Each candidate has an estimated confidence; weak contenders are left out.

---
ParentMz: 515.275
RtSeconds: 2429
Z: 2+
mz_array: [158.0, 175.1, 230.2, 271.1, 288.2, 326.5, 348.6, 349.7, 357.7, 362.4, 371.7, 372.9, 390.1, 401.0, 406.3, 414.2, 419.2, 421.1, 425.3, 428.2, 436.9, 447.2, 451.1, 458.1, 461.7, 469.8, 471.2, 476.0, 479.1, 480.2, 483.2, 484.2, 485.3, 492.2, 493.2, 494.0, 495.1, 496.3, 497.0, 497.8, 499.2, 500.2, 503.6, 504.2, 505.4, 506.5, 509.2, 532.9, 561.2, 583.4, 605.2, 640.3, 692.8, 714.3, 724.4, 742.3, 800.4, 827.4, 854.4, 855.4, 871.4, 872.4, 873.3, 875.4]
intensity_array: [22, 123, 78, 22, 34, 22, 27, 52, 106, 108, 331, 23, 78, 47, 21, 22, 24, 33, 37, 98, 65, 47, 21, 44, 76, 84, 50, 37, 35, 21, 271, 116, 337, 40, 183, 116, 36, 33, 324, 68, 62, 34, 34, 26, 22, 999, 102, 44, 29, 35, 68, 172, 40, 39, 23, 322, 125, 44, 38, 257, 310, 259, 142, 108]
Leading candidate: (+229.16)-C(+57.02)GGTHLR
Probability: 98%
Mods: a TMT 6/10/11-plex tag on the N-terminus and carbamidomethylation on C1
Elemental formula: C39[13C]4H73N14[15N]O12S
Theoretical neutral mass: 1028.5388 Da
Cleavages seen: 6 of 6
Protein: Alanine--tRNA ligase, cytoplasmic (Aars1, P50475)
Position in protein: 723-729
Taxon: Rattus norvegicus
Precursor neutral mass: 1028.535 Da
Marked peaks:
175.1: y1
288.2: y2
371.7: b5^2
390.1: b1
419.2: a2
425.3: y3
428.2: b6^2
447.2: b2
504.2: b3
506.5: p-H2O^2
509.2: y4-NH3
583.4: y5
605.2: b4
640.3: y6
724.4: b5-H2O
742.3: b5
827.4: a6
855.4: b6

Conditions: Taxonomy: Rattus norvegicus. The sample: strain: Han Wistar (RjHan:WI); time: 12 weeks on diet; diet: CDAA and CSAA animals mixed in one TMT plex. Digestion of the proteins employed trypsin. Mass spectrometer: Orbitrap Fusion Lumos. Fragmentation method: CID. Fragment m/z values are accurate only to about 0.5.